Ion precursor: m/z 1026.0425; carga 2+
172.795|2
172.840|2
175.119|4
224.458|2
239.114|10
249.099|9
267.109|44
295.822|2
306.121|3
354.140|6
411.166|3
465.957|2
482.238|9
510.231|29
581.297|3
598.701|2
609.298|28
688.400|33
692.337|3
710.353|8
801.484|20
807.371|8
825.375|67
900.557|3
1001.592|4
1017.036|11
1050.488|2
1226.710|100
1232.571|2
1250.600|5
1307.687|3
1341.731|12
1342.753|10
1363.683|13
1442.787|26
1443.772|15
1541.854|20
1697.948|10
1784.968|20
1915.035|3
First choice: HESGVVTDPQTVLPTTTLR (confidence 99%)
Modifications: none; Formula: C88H147N25O31; Calculated mass: 2050.0695 Da; Mass error: +0.5 ppm; Explained intensity: 91%; Bond coverage: 12 of 18; Protein match: Inosine-5'-monophosphate dehydrogenase (guaB, P0ADG8); Precursor neutral mass: 2050.070 Da
Annotated peaks: [(1226.710, "y(11)"), (825.375, "b(8)"), (267.109, "b(2)"), (688.400, "y(6)"), (510.231, "b(5)"), (609.298, "b(6)"), (1442.787, "y(13)"), (1784.968, "y(17)"), (801.484, "y(7)"), (1541.854, "y(14)"), (1363.683, "b(13)"), (1341.731, "y(12)"), (1017.036, "p-H2O 2+"), (239.114, "a(2)"), (1697.948, "y(16)"), (249.099, "b(2)-H2O"), (482.238, "a(5)"), (807.371, "b(8)-H2O"), (710.353, "b(7)"), (354.140, "b(3)"), (1250.600, "b(12)"), (1001.592, "y(9)"), (175.119, "y(1)"), (692.337, "b(7)-H2O"), (411.166, "b(4)"), (900.557, "y(8)"), (1050.488, "b(10)")]

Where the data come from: Origin (species): Escherichia coli. Digested with trypsin. MS2 spectra: HCD, acquired on Q Exactive Plus.